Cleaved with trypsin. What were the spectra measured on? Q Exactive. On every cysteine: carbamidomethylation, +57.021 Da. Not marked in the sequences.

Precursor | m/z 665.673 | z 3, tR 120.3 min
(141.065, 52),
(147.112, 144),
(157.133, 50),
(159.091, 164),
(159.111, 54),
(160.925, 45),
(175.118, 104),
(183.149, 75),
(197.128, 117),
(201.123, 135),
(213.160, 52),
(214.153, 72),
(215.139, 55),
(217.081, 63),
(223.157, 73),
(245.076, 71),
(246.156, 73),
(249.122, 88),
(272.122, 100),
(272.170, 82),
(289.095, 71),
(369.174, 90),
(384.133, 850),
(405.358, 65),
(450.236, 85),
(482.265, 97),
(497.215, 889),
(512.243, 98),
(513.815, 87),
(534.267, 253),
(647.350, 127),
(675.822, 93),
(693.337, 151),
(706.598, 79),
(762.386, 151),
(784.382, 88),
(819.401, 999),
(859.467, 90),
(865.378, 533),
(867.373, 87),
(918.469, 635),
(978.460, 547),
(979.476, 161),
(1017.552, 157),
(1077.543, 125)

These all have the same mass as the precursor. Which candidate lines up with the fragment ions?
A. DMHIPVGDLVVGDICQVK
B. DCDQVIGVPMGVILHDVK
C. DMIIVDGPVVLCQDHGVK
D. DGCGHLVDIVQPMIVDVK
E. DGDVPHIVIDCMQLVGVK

DMHIPVGDLVVGDICQVK, option A. Compare the matched b and y ions: 13 for A, 1 for B, 1 for C, 1 for D and 1 for E.

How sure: 99%
Ions assigned:
  147.112 y1
  197.128 internal PV
  213.160 internal LV
  272.122 internal VGD
  289.095 internal CQ
  369.174 internal PVGD
  384.133 b3
  497.215 b4
  534.267 y4
  647.350 y5
  693.337 b6
  762.386 y6
  819.401 y7
  865.378 b8
  918.469 y8
  978.460 b9
  1017.552 y9
  1077.543 b10